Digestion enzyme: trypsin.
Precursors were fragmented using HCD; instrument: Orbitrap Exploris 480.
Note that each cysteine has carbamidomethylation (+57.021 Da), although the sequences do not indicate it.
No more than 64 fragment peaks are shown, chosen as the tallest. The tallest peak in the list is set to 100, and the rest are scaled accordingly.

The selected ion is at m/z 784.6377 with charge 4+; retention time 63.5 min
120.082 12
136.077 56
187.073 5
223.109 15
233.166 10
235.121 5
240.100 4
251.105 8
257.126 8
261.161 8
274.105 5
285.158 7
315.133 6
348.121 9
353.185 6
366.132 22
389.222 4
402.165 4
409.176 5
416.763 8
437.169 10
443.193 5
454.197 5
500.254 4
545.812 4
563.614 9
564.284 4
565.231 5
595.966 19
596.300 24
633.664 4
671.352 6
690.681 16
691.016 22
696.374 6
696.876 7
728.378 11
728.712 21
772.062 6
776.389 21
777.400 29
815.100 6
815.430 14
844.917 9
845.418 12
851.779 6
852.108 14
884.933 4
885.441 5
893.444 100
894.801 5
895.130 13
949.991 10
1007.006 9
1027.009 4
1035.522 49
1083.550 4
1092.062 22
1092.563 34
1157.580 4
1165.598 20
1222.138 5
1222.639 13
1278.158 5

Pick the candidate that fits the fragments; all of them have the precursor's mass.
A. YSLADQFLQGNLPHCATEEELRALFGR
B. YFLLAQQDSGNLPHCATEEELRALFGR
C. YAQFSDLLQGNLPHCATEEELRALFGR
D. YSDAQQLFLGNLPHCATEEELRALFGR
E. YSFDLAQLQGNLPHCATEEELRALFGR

Choice D, YSDAQQLFLGNLPHCATEEELRALFGR.

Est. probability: 99%
What each peak is:
- 120.082: immonium F
- 136.077: immonium Y
- 187.073: int(DA)
- 223.109: a2+
- 233.166: int(LF-CO)
- 235.121: int(PH)
- 251.105: b2+
- 257.126: int(QQ)
- 261.161: int(LF)
- 274.105: int(SDA)
- 285.158: int(LGN)
- 315.133: int(DAQ)
- 348.121: b3-H2O+
- 366.132: b3+
- 389.222: int(QLF)
- 402.165: int(SDAQ)
- 409.176: a4+
- 416.763: y7++
- 437.169: b4+
- 443.193: int(DAQQ)
- 545.812: y9++
- 563.614: y14+++
- 565.231: b5+
- 595.966: y15+++
- 596.300: y15+++ iso1
- 633.664: y16+++
- 690.681: y18+++
- 691.016: y18+++ iso1
- 696.374: y12++
- 696.876: y12++ iso1
- 728.378: y19+++
- 728.712: y19+++ iso1
- 776.389: y13++
- 777.400: y20+++
- 815.100: y21+++
- 815.430: y21+++ iso1
- 844.917: y14++
- 845.418: y14++ iso1
- 884.933: y15-NH3++
- 885.441: y15-NH3++ iso1
- 893.444: y15++
- 949.991: y16++
- 1007.006: y17++
- 1027.009: y18-NH3++
- 1035.522: y18++
- 1083.550: y19-NH3++
- 1092.062: y19++
- 1092.563: y19++ iso1
- 1165.598: y20++
- 1222.138: y21++
- 1222.639: y21++ iso1